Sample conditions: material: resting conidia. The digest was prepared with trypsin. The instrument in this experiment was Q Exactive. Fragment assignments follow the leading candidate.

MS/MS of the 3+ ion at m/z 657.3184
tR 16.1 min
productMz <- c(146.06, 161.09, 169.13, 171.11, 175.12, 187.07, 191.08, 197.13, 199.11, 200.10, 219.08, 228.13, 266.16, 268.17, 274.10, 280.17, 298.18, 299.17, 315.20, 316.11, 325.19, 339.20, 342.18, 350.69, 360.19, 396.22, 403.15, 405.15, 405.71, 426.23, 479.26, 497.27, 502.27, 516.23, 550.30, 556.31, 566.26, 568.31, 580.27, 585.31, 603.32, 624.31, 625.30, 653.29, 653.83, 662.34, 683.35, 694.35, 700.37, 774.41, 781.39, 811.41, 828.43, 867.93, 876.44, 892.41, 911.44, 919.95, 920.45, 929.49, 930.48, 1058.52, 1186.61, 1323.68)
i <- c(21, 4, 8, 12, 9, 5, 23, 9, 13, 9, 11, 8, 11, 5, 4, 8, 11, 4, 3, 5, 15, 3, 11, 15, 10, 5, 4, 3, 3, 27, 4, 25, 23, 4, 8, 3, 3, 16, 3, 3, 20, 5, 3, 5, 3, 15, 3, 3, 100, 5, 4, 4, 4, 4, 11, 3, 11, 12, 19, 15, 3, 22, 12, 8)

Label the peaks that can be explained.
y1 +R: 175.12
y5: 502.27
y6 +T: 603.32
y7 +P: 700.37
y7^2: 350.69
y8 +Q: 828.43
y9 +T: 929.49
y10 +E: 1058.52
y11 +K: 1186.61
y12 +H: 1323.68
y12^2: 662.34
y16^2: 876.44
y17^2 +S: 919.95
b2 +MS: 219.08
b4 +GE: 405.15
y6-18: 585.31
y7-17: 683.35
y7-17^2: 342.18
y8-17: 811.41
y8-18^2: 405.71
y12-17^2: 653.83
y16-17^2: 867.93
y17-17^2: 911.44
a2: 191.08
internal-PT-28: 171.11
internal-GE: 187.07
internal-PT: 199.11
internal-HK: 266.16
internal-SGE: 274.10
internal-GEE: 316.11
internal-SGEE: 403.15
y17^2 isotope: 920.45

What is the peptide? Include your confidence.
MSGEELHKETQPTGNVGR
Conf.: confident
Close rivals: n/a

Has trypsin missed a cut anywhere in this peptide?
1 in total, after K8.